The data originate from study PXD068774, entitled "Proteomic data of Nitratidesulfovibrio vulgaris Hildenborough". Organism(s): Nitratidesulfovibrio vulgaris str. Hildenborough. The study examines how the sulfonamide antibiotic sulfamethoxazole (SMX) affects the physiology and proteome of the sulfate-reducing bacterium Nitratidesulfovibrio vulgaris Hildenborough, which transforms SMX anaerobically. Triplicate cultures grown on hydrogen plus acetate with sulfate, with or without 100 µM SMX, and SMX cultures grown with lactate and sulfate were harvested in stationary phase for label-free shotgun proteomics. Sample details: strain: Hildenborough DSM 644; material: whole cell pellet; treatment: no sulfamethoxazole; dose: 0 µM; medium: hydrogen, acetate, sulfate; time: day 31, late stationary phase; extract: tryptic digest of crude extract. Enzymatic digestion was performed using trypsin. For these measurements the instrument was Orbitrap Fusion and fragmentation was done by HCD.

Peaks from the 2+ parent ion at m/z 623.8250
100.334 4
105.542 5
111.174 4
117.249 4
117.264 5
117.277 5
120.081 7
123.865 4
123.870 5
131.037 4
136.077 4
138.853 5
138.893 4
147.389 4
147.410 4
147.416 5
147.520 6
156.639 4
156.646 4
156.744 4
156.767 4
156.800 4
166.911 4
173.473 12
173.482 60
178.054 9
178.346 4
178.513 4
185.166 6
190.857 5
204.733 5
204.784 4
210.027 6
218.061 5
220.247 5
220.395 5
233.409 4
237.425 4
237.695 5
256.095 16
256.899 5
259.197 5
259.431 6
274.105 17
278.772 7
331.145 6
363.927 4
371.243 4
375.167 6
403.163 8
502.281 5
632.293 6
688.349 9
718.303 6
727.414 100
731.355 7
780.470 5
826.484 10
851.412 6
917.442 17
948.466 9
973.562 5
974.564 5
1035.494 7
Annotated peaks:
y7: 727.414
y8: 826.484
y9: 973.562
b3: 274.105
b3-H2O: 256.095
b4-H2O: 403.163
immonium F: 120.081
y9 M+1: 974.564
Interpretation: DGTFVPVEVGAR
Confidence: very likely, 90%
Modified residues: none | Chemical formula: C55H87N15O18 | Share of listed intensity explained: 32% | Cleavages seen: 3 of 11 | Protein match: histidine kinase (DVU_2412, Q729D9) | Residues: 281-292 | Measured neutral mass: 1245.635 Da | Order not shown by the fragments: D1-T3, P6-R12